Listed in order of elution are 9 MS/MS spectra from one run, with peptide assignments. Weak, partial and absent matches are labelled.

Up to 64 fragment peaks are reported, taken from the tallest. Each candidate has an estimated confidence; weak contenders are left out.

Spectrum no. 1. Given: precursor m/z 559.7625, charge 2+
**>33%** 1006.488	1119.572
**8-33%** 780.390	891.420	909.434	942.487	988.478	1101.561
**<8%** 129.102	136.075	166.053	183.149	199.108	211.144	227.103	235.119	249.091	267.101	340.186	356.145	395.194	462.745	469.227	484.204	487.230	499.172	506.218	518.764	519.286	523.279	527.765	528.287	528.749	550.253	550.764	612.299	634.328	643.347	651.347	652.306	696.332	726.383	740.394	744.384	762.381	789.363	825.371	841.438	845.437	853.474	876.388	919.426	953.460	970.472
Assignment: ESHILASNTM(ox), probability 0.15; alternatively SPRPEEEKM(ox), probability 0.10; alternatively other, probability 0.75
Identified fragments, assuming the first: y1 +M(ox) = 166.053 | y2 +T = 267.101 | y6 = 652.306 | b6 = 651.347 | b9 +SNT = 953.460 | y2-H2O = 249.091 | prec-CH4SO++ = 527.765 | prec-H2O++ = 550.764
Likely also present: LPEEQKKTM(ox) [z=2] - b2 = 211.144 | b3 = 340.186 | y3 = 395.194 | b4 = 469.227 | y6 = 780.390 | b7 = 853.474 | y7 = 909.434 | y8 = 1006.488

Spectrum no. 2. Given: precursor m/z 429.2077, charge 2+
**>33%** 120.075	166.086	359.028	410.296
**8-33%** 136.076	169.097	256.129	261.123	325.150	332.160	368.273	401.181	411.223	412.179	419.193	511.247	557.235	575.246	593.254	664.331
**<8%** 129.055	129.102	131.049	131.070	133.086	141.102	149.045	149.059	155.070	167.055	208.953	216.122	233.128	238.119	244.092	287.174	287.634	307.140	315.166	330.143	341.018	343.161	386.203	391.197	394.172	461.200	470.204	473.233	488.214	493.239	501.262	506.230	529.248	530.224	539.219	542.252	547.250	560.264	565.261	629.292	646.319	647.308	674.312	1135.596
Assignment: YPASSSVF, probability 0.95
Identified fragments: y1 +F = 166.086 | b2 +YP = 261.123 | b3 +A = 332.160 | b4 +S = 419.193 | b6 +SS = 593.254 | b4-H2O = 401.181 | b5-H2O = 488.214 | b6-H2O = 575.246 | b7-H2O = 674.312 | a2 = 233.128 | a4 = 391.197 | a6 = 565.261 | int PAS-H2O = 238.119 | int PAS = 256.129 | int PASS = 343.161 | immonium Y = 136.076

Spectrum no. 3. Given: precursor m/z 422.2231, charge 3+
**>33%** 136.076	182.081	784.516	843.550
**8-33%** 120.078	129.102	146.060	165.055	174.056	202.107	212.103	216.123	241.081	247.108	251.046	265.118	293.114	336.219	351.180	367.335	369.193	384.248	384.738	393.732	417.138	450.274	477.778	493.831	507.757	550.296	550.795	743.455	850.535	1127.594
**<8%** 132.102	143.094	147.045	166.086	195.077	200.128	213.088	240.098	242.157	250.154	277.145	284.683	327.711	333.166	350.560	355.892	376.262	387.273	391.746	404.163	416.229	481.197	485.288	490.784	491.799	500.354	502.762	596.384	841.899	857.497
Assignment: not identified

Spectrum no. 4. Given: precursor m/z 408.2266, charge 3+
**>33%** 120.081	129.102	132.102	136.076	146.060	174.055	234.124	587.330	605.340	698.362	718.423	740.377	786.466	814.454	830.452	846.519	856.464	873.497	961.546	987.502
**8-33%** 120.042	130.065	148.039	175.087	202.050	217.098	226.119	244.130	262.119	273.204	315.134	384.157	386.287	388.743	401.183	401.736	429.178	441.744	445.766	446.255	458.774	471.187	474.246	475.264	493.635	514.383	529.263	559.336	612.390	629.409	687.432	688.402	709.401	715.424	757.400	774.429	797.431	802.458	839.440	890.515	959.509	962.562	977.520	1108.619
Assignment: not identified

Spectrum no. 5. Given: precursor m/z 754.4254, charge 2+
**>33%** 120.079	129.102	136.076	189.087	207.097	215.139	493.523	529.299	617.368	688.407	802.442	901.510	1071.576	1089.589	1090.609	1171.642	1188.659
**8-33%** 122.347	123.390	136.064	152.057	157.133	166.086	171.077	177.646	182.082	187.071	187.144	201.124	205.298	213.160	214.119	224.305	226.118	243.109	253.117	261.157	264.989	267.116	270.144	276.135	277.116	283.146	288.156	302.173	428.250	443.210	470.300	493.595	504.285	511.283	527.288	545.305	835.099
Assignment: none found

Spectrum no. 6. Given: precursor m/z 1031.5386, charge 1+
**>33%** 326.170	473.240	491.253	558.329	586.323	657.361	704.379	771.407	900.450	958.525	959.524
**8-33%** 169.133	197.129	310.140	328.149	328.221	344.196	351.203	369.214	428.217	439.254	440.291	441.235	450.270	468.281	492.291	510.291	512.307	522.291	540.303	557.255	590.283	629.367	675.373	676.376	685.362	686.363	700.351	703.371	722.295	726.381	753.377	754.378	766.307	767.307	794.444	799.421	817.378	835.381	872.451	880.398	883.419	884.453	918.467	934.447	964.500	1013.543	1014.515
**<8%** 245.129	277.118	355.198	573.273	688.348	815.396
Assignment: FPVEIANEI, probability 0.90
Identified fragments: y6 = 688.348 | b2 +FP = 245.129 | b3 +V = 344.196 | b4 +E = 473.240 | b5 +I = 586.323 | b6 +A = 657.361 | b7 +N = 771.407 | b8 +E = 900.450 | y4-H2O = 428.217 | b7-NH3 = 754.378 | b8-NH3 = 883.419 | a5 = 558.329 | a6 = 629.367 | a8 = 872.451 | prec-NH3 = 1014.515 | int PVE = 326.170 | int PVEI = 439.254 | int PVEIA = 510.291
Likely also present: LPETVYPVI [z=1] - y3 = 328.221 | b4 = 441.235 | b5 = 540.303 | b6 = 703.371

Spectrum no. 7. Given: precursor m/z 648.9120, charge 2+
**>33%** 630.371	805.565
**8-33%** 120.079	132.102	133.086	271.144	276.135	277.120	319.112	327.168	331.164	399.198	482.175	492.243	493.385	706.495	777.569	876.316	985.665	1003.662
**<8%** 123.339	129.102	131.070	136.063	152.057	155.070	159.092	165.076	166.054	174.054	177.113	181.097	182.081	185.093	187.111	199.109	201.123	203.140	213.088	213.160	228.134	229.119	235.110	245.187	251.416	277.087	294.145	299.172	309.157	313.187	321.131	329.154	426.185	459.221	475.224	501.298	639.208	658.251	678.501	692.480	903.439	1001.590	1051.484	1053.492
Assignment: LPLRLLVPTQF, probability 0.70; alternatively other, probability 0.30
Identified fragments: y2 +QF = 294.145 | y4 +PT = 492.243 | b6 = 706.495 | b7 +V = 805.565 | b9 +PT = 1003.662 | y2-H2O = 276.135 | y2-NH3 = 277.120 | a6 = 678.501 | a7 = 777.569 | int PTQ-H2O = 309.157 | int PTQ = 327.168 | int PLRLLV = 692.480 | immonium F = 120.079

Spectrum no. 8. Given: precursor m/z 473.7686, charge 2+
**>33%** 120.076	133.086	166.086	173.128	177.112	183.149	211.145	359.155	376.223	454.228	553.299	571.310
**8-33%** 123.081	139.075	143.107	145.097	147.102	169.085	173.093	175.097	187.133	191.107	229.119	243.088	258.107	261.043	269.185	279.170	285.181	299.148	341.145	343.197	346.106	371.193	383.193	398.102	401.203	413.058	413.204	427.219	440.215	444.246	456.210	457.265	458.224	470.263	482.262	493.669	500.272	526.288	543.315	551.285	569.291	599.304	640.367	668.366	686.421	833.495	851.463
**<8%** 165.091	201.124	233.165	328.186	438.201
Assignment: TAADLVPIF, probability 0.85; alternatively other, probability 0.15
Identified fragments: y1 +F = 166.086 | y2 +I = 279.170 | y3 +P = 376.223 | b2 +TA = 173.093 | b4 +AD = 359.155 | b6 +LV = 571.310 | b7 +P = 668.366 | b4-H2O = 341.145 | b5-H2O = 454.228 | b6-H2O = 553.299 | a2 = 145.097 | a6 = 543.315 | a7 = 640.367 | int AAD = 258.107 | int DLV = 328.186 | int AADL = 371.193

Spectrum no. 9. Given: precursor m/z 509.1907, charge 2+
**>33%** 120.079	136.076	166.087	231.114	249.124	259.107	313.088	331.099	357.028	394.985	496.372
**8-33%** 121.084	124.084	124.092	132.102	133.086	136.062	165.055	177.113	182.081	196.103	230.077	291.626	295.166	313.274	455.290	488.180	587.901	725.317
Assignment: unidentified

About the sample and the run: Organism: Homo sapiens. Sample details: strain: C1R.B*35:01; material: B-lymphoblastoid cells; genotype: transfected with HLA-B*35:01; treatment: uninfected; extract: HLA class I peptides immunopurified with W6/32 antibody; fraction: pool 6. No protease was added before measurement. The experiment used Q Exactive as its mass spectrometer.